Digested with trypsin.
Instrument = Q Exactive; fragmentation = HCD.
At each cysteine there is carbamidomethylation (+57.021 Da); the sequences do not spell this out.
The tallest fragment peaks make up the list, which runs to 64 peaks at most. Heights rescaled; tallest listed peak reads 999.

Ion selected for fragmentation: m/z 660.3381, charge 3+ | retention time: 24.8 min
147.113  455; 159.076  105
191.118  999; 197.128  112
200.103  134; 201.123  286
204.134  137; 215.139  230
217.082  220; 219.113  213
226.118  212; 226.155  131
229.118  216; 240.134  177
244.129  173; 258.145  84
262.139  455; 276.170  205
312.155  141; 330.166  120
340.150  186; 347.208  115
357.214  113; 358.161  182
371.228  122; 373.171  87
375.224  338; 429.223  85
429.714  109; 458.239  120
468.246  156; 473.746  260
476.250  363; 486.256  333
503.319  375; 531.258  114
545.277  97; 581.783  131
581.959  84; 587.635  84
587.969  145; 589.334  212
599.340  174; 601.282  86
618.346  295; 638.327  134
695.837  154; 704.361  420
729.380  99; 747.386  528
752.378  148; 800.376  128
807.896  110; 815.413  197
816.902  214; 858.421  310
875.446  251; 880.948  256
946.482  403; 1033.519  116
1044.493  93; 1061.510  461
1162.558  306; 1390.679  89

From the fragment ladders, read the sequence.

The precursor ion (m/z 660.3381, charge 3+) has a neutral mass of 1977.992 Da.

Reading from the C-terminal end, the y series starts at water plus a proton (19.018):
y1 147.113: +128.095 = K
y2 262.139: +115.026 = D
y3 375.224: +113.085 = L/I
y4 503.319: +128.095 = K
y5 618.346: +115.027 = D
y6 747.386: +129.040 = E
y7 875.446: +128.060 = Q
y8 946.482: +71.036 = A
y9 1061.510: +115.028 = D
y10 1162.558: +101.048 = T
y12 1390.679: +228.121 = tentatively D + L/I, or E + V, order unknown
Delta (MH+ - last y): 588.32 = unidentified residues

For the b series, read from the N-terminus and start from a proton (1.007):
b2 219.113: +218.106 = tentatively A + F, order unknown
b3 347.208: +128.095 = K
b4 476.250: +129.042 = E
b5 589.334: +113.084 = L/I
b6 704.361: +115.027 = D
b? 1033.519: +329.158 = unidentified residues

The complement of y 1162.558 lies 113.09 from b 704.361: L/I

Combined: [gap 218.106]KELDLTDAQEDKLDK. These steps give only the mass of each gap. Leu and Ile weigh the same, so both are written L.

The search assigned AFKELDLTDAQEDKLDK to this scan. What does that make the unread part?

218.106: AF, 218.106 by calculation
Total: 1977.990 Da calculated, 1977.992 Da from the precursor.

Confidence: 0.99
Annotated peaks: a2 = 191.12; y6 = 747.39; y9 = 1061.51; y1 = 147.11; y2 = 262.14; b6 = 704.36; y8 = 946.48; y4 = 503.32; b4 = 476.25; y3 = 375.22; int. KELD = 486.26; y7-NH3 = 858.42; y10 = 1162.56; y5 = 618.35; int. LD-CO = 201.12; y8^2 = 473.75; y15^2 = 880.95; y7 = 875.45; int. LT = 215.14; int. TD = 217.08; int. LD = 229.12; y14^2 = 816.90; b2 = 219.11; b5 = 589.33; int. FK = 276.17; int. ELD-H2O = 340.15; int. ELD = 358.16; int. KE-H2O = 240.13; y2-H2O = 244.13; y12^2 = 695.84; y13^2 = 752.38; y15^3 13C = 587.97; int. DLT-H2O = 312.16; int. AQ = 200.10; y11^2 = 638.33; y10^2 = 581.78; int. KEL = 371.23; b4-H2O = 458.24; int. DLT = 330.17; b9 = 1033.52; b3 = 347.21; y9^2 = 531.26; y3-H2O = 357.21; int. LT-H2O = 197.13; y14-H2O^2 = 807.90; y7-NH3^2 = 429.71; y6-H2O = 729.38; y9-NH3 = 1044.49; y12 = 1390.68; int. EDK = 373.17; y7-H2O^2 = 429.22; y15^3 = 587.64; int. KE = 258.15